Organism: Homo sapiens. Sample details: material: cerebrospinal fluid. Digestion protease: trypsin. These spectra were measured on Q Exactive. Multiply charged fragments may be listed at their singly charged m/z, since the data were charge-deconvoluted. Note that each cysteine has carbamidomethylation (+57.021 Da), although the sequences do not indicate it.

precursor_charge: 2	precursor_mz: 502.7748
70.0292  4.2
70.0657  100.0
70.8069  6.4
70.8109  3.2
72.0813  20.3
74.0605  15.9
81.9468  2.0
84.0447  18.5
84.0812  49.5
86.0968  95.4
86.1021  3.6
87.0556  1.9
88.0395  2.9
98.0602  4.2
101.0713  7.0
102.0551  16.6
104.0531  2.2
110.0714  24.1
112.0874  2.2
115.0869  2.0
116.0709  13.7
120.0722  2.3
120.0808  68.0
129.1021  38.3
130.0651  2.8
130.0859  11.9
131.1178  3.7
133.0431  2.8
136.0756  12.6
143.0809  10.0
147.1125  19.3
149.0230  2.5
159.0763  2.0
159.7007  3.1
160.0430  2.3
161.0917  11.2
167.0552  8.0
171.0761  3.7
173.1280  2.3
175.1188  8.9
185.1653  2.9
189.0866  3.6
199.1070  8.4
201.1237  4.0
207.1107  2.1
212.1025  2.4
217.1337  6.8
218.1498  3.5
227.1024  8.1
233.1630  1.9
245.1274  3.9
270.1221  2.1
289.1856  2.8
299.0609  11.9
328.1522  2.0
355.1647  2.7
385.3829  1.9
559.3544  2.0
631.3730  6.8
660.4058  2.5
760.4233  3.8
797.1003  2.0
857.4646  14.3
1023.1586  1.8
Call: FPETIQAAK
Assignment confidence: confident, 99%
Modified residues: none
Monoisotopic mass: 1003.5338 Da
Precursor error: +1.2 ppm
Explained intensity: 72%
Bond coverage: 6 of 8
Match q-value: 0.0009
Protein match: Contactin-6 (CNTN6, Q9UQ52)
Position in protein: 233-241
Peak identities: y1+ +K at 147.11 | y2+ +A at 218.15 | y3+ +A at 289.19 | y6+ +TIQ at 631.37 | y7+ +E at 760.42 | y8+ +P at 857.46 | b2+ +FP at 245.13 | y1-H2O+ at 129.10 | y1-NH3+ at 130.09 | y2-NH3+ at 201.12 | a2+ at 217.13 | internal AA-CO at 115.09 | internal AA at 143.08 | internal PE-CO at 199.11 | internal PE at 227.10 | P immonium at 70.07 | T immonium at 74.06 | E-H2O immonium at 84.04 | K-NH3 immonium at 84.08 | L/I immonium at 86.10 | Q immonium at 101.07 | E immonium at 102.06 | F immonium at 120.08